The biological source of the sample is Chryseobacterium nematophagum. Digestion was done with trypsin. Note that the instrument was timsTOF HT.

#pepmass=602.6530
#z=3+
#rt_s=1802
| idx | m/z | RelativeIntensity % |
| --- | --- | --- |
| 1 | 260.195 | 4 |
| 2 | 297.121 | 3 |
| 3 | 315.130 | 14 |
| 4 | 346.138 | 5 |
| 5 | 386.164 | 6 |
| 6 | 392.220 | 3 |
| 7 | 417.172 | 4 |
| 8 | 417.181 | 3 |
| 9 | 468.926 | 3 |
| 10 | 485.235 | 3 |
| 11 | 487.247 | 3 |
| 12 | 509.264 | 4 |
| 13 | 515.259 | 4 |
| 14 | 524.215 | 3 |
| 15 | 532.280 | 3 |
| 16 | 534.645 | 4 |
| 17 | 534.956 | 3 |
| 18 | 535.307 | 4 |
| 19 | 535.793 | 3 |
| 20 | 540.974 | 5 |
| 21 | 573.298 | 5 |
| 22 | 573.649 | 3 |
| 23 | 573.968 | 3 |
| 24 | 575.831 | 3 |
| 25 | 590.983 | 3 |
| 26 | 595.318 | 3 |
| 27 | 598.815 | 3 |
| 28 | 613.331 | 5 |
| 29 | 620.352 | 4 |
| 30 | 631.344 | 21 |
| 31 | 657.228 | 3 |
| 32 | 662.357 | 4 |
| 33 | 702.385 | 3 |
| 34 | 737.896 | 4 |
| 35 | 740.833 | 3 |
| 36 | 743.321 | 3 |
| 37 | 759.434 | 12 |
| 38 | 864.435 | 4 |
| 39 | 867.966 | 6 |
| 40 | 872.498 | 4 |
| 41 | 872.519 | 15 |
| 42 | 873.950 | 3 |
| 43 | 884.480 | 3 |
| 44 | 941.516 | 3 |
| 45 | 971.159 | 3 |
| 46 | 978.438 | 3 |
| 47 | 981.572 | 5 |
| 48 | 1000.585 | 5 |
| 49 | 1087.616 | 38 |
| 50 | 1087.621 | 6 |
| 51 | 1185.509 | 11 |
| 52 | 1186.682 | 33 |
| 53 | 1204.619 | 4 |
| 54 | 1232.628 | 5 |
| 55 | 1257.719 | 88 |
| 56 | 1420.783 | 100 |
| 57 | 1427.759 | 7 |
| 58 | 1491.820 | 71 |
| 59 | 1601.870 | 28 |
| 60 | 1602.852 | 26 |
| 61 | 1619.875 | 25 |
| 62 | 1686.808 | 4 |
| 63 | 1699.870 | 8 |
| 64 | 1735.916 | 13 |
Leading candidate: ADQAYAVSQLKQENIK
Confidence in the match: 0.99
Modifications: none
Theoretical neutral mass: 1804.9319 Da
Precursor mass error: +2.9 ppm
Bond coverage: 12 of 15
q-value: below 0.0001
Measured neutral mass: 1804.937 Da
Residues whose order the peaks leave open: Q12-N14, I15-K16
Explained peaks:
m/z 260.195: y2
m/z 297.121: b3-18
m/z 315.130: b3
m/z 386.164: b4
m/z 485.235: internal QENI
m/z 535.307: y9-18^2
m/z 535.793: y9-17^2
m/z 613.331: y5-18
m/z 620.352: y11-18^2
m/z 631.344: y5
m/z 702.385: y12-17^2
m/z 737.896: y13-17^2
m/z 759.434: y6
m/z 867.966: y15^2
m/z 872.519: y7
m/z 1000.585: y8
m/z 1087.616: y9
m/z 1186.682: y10
m/z 1257.719: y11
m/z 1420.783: y12
m/z 1491.820: y13
m/z 1601.870: y14-18
m/z 1602.852: y14-17
m/z 1619.875: y14